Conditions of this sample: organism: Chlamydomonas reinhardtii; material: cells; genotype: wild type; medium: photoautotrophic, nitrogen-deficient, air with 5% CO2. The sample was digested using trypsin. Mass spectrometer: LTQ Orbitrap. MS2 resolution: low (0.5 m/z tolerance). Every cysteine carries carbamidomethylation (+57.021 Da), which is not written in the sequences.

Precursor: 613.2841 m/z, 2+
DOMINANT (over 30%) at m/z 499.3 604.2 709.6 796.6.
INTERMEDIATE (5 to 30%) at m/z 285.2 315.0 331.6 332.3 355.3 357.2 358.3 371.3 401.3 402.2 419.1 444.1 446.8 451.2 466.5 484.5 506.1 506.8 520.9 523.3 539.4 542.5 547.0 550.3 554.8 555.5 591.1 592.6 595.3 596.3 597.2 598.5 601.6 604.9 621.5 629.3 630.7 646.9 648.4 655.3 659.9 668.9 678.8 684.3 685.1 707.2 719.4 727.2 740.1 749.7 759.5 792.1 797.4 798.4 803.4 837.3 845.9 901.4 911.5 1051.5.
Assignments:
499.3: y5
709.6: y7
355.3: y7++
796.6: y8
911.5: y9
315.0: b2
727.2: b6
1051.5: b10
595.3: y6-NH3
332.3: b3-H3PO4
419.1: b4-H3PO4
629.3: b6-H3PO4
604.2: precursor-H2O++
ID: S[Phospho]FDSPLPAGVR, probability 85% / SFDS[Phospho]PLPAGVR, probability 10%
Modifications: phosphorylation on S1 | Calculated mass: 1224.5540 Da | Bonds covered: 5 of 10 | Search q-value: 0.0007 | Measured neutral mass: 1224.554 Da | Order not shown by the fragments: S1-F2, P5-L6, P7-V10